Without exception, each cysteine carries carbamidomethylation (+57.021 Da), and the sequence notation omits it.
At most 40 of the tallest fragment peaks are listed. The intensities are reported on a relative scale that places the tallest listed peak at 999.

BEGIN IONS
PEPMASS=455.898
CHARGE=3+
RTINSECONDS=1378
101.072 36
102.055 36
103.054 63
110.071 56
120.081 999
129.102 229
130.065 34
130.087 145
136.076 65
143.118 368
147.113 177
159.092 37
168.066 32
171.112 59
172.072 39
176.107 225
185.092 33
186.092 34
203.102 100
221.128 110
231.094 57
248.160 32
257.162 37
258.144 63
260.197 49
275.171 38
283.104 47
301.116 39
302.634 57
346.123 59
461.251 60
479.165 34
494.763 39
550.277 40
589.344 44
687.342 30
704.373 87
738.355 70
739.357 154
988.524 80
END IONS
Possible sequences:
1) FTEGNIDKWQK (confident, 99%)
Monoisotopic mass: 1364.6725 Da
Share of listed intensity explained: 60%
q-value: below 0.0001
Order not shown by the fragments: F1-E3, G4-I6
Fragment matches: 101.07 -> Q immonium; 102.06 -> E immonium; 120.08 -> F immonium; 129.10 -> y1-H2O+; 130.09 -> y1-NH3+; 147.11 -> y1+; 159.09 -> W immonium; 172.07 -> int. GN; 221.13 -> a2+; 257.16 -> y2-H2O+; 258.14 -> y2-NH3+; 275.17 -> y2+; 283.10 -> int. EGN-H2O; 301.12 -> int. EGN; 461.25 -> y3+; 494.76 -> y8++; 550.28 -> y9-H2O++; 589.34 -> y4+; 687.34 -> y5-NH3+; 704.37 -> y5+; 988.52 -> y8+

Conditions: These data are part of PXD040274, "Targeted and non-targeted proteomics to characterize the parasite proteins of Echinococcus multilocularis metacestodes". Sample origin: Echinococcus multilocularis. Sample conditions: material: metacestode vesicle tissue; method: nanoLC C18, Q Exactive, data-dependent label-free. Digested with trypsin. Note that fragmentation was by HCD.